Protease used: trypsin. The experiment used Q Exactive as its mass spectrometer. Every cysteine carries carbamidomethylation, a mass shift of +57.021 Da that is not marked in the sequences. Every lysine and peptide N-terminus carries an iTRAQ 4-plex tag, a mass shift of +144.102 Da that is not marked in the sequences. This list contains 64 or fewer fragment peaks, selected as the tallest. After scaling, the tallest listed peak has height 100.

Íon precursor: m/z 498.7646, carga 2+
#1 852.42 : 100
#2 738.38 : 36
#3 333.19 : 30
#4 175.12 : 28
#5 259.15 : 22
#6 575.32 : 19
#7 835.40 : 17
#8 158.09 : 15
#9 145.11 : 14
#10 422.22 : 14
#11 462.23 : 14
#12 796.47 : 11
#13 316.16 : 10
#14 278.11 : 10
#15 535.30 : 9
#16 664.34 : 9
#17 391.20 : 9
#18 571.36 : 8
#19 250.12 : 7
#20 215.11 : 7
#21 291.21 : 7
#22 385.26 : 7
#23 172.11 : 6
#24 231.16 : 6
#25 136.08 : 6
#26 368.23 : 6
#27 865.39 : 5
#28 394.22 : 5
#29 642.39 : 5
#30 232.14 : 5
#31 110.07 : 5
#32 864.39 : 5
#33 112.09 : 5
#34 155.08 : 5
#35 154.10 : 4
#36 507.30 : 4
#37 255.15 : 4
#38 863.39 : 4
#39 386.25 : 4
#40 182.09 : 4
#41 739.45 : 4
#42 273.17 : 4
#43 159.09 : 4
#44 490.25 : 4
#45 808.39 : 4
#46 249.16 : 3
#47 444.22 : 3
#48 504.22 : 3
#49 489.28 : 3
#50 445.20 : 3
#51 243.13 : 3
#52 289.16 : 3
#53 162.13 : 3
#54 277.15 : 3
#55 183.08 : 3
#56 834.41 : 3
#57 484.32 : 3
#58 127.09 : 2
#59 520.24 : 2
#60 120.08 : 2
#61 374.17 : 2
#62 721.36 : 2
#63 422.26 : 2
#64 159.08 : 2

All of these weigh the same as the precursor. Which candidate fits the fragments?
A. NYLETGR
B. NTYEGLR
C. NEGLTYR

Chosen: A (NYLETGR). Matches among the b and y ions: 10 for A, 3 for B and 3 for C.

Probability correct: 0.99
Peak annotations: 175.12 = y1 | 232.14 = y2 | 333.19 = y3 | 462.23 = y4 | 575.32 = y5 | 738.38 = y6 | 259.15 = b1 | 422.22 = b2 | 535.30 = b3 | 664.34 = b4 | 158.09 = y1-NH3 | 215.11 = y2-NH3 | 316.16 = y3-NH3 | 444.22 = y4-H2O | 445.20 = y4-NH3 | 721.36 = y6-NH3 | 231.16 = a1 | 394.22 = a2 | 507.30 = a3 | 159.08 = int. TG | 243.13 = int. LE | 249.16 = int. YL-CO | 277.15 = int. YL | 112.09 = immonium R-NH3 | 136.08 = immonium Y | 145.11 = cleaved tag